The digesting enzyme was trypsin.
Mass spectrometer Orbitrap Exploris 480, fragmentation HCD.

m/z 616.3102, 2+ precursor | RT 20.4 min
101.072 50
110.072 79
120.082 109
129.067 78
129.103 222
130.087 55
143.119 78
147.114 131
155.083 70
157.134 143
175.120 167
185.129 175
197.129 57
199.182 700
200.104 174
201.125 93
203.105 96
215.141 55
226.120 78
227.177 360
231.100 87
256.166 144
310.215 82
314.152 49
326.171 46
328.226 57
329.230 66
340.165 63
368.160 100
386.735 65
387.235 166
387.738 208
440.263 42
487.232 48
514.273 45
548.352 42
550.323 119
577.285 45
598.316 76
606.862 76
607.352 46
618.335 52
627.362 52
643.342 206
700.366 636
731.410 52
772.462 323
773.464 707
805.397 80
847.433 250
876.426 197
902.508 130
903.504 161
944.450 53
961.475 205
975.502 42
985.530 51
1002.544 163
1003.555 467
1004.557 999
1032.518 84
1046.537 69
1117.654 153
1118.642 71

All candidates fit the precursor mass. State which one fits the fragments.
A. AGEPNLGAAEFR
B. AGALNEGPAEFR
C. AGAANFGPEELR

Answer: C (AGAANFGPEELR).

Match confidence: firm
Fragment matches: 101.072 [a2] | 120.082 [imm. F] | 129.067 [b2] | 175.120 [y1] | 200.104 [b3] | 368.160 [b5-17] | 643.342 [y5] | 700.366 [y6] | 847.433 [y7] | 944.450 [y8-17] | 961.475 [y8] | 1032.518 [y9]
Further peaks fit a co-eluting peptide: ALAVAEVNAGMGK [z=2] - 147.114 [y1] | 185.129 [b2] | 256.166 [b3] | 805.397 [y8] | 876.426 [y9] | 975.502 [y10] | 1046.537 [y11]